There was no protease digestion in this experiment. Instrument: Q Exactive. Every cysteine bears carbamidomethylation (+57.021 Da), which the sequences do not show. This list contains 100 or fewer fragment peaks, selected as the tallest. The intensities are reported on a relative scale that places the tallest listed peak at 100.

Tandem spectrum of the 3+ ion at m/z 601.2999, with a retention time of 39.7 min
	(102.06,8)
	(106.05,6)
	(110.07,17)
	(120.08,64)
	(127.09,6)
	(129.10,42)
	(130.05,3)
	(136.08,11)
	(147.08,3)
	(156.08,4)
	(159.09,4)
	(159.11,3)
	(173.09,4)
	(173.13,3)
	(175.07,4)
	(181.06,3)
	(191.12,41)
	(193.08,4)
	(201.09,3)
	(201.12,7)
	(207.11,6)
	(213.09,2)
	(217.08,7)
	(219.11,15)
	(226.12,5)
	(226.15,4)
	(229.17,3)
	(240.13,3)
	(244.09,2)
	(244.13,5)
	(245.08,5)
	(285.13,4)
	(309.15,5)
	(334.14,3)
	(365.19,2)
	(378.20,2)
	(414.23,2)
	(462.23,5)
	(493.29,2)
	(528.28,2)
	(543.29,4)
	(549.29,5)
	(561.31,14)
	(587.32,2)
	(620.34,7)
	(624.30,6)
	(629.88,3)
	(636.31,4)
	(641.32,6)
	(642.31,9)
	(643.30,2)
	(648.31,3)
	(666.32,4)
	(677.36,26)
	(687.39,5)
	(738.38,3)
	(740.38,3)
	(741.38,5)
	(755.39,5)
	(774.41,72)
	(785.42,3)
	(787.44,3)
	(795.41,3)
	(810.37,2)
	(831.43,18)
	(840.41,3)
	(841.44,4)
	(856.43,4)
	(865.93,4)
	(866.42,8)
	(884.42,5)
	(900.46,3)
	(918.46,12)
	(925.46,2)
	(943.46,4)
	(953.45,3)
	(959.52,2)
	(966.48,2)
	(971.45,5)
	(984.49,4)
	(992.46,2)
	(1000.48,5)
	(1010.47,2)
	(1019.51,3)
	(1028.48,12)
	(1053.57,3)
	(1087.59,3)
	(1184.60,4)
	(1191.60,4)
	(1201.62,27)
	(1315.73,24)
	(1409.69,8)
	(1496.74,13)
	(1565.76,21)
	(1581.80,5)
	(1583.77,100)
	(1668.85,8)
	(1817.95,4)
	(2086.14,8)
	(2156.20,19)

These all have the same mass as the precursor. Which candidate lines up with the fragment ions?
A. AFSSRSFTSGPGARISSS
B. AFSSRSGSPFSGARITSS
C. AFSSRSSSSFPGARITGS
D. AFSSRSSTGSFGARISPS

Answer A: AFSSRSFTSGPGARISSS. b and y ions that find a matching peak: 17 for A, 9 for B, 8 for C and 7 for D.

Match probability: 99%
Fragment ions: 106.05 is y1, 193.08 is y2, 620.34 is y6, 677.36 is y7, 774.41 is y8, 831.43 is y9, 918.46 is y10, 1019.51 is y11, 1496.74 is y15, 1583.77 is y16, 865.93 is y17^2, 219.11 is b2, 636.31 is b6, 884.42 is b8, 971.45 is b9, 1028.48 is b10, 1409.69 is b14, 175.07 is y2-H2O, 1565.76 is y16-H2O, 866.42 is b8-H2O, 953.45 is b9-H2O, 1010.47 is b10-H2O, 840.41 is b17-NH3^2, 191.12 is a2, 856.43 is a8, 943.46 is a9, 1000.48 is a10, 173.13 is IS-CO internal, 201.12 is IS internal, 226.12 is PGA internal, 120.08 is imm(F)